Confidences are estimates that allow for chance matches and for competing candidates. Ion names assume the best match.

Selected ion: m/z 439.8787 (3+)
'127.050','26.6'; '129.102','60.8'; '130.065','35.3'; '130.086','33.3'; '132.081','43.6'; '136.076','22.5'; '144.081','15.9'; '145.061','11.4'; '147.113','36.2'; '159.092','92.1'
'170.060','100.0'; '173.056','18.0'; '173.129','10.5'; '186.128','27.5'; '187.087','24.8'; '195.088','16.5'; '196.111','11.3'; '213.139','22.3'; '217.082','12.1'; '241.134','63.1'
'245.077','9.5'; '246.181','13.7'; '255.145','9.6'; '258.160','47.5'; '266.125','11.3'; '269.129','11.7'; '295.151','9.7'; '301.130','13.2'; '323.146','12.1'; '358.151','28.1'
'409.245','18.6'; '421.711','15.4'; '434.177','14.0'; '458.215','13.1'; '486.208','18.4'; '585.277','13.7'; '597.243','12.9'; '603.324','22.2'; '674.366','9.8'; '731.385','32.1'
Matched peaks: y1 +K at 147.113, y2 +V at 246.181, y3 +Y at 409.245, y5 +GH at 603.324, y6 +A at 674.366, y7 +G at 731.385, y1-18 at 129.102, y1-17 at 130.086, y8-18(2+) at 421.711, a2 at 258.160, AGH internal at 266.125, GAGH internal at 323.146, GHY internal at 358.151, imm(Y) at 136.076, imm(W) at 159.092
Best candidate: WVGDEGAGHYVK
Posterior probability: 0.99
Also possible: nothing close
PTMs: none
Molecular formula: C60H84N16O18
Monoisotopic mass: 1316.6149 Da
Peptide ends: one end was not made by the enzyme

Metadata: Sample details: organism: Alternaria alternata; material: resting conidia. enzyme=trypsin. Run on Q Exactive.